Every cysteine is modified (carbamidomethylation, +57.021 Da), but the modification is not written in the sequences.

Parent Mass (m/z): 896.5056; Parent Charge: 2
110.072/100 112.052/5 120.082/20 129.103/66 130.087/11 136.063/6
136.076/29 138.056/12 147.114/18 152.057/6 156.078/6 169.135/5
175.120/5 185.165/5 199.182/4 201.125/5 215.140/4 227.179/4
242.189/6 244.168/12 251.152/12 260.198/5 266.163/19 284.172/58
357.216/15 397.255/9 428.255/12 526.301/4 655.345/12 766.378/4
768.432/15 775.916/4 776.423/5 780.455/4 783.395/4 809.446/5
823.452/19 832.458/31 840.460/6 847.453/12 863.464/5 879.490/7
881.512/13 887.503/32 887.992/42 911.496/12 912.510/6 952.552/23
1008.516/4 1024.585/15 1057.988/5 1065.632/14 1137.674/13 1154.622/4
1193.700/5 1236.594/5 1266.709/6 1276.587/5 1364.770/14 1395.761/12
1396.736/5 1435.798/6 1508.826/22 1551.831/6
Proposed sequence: KLDAGNQLALIEELHK
Confidence: 0.99
Alternative assignments: none found
PTMs: none; Calculated mass: 1790.9890 Da; Mass error: +4.2 ppm; Matched intensity: 76%; Taxon: Homo sapiens; Measured neutral mass: 1790.997 Da
Explained peaks: imm H 110.072, y1-H2O 129.103, y1-NH3 130.087, y1 147.114, internal LI-CO 199.182, internal LI 227.179, b2 242.189, internal LH 251.152, y2-H2O 266.163, y2 284.172, b3 357.216, y3 397.255, b4 428.255, y4 526.301, y5 655.345, y6 768.432, y14 2+ 775.916, y14 2+ isotope 776.423, b15 2+ 823.452, y15 2+ 832.458, b8 840.460, y7 881.512, precursor-H2O 2+ 887.503, precursor-NH3 2+ 887.992, b9 911.496, y8 952.552, b10 1024.585, y9 1065.632, b11 1137.674, y10 1193.700, b12 1266.709, y12 1364.770, b13 1395.761, y13 1435.798, b14 1508.826

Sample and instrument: Taxon: Homo sapiens. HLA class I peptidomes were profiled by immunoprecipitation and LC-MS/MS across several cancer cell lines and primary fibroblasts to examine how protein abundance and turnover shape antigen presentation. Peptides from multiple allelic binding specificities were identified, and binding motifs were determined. The sample: material: cells; extract: HLA class I bound peptides (immunoprecipitation); fraction: SCX fraction 3. The technique used to fragment the peptides was HCD.